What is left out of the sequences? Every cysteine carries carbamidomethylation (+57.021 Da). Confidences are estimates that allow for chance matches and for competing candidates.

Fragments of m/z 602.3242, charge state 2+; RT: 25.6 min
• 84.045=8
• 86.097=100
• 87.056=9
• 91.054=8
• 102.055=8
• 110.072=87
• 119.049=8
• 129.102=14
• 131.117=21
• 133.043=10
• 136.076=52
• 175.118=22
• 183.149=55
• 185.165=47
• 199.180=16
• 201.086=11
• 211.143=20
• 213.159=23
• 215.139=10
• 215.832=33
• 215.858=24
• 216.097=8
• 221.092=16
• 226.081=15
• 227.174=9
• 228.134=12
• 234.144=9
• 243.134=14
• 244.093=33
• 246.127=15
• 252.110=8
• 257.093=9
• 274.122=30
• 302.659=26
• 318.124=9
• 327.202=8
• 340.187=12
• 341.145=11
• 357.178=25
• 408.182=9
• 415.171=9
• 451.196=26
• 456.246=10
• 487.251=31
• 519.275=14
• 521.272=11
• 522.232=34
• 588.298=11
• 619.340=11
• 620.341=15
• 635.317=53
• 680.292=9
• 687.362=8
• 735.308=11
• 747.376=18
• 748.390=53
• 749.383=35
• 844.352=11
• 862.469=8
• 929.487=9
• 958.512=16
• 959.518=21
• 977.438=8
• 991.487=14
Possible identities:
#1 VLNEIIAGCSK: 99%
Mods: only the fixed ones
Elemental formula: C51H90N14O17S
Error: +0.8 ppm
Cleavages seen: 7 of 10
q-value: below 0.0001
Organism: Echinococcus multilocularis
Measured neutral mass: 1202.634 Da
Peak labels: [(84.05, "imm(E-H2O)"), (86.10, "imm(L/I)"), (87.06, "imm(N)"), (102.06, "imm(E)"), (129.10, "y1-H2O"), (133.04, "imm(C(cam))"), (185.17, "a2"), (213.16, "b2"), (234.14, "y2"), (327.20, "b3"), (357.18, "LNE internal"), (451.20, "y4"), (456.25, "b4"), (522.23, "y5"), (635.32, "y6"), (991.49, "y9")]

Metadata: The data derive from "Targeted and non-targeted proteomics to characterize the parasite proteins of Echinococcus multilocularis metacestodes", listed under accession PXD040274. Derived from Echinococcus multilocularis. Sample details: material: metacestode vesicle tissue; method: nanoLC C18, Q Exactive, data-dependent label-free. Protein cleavage by trypsin. MS2 fragmentation method: HCD.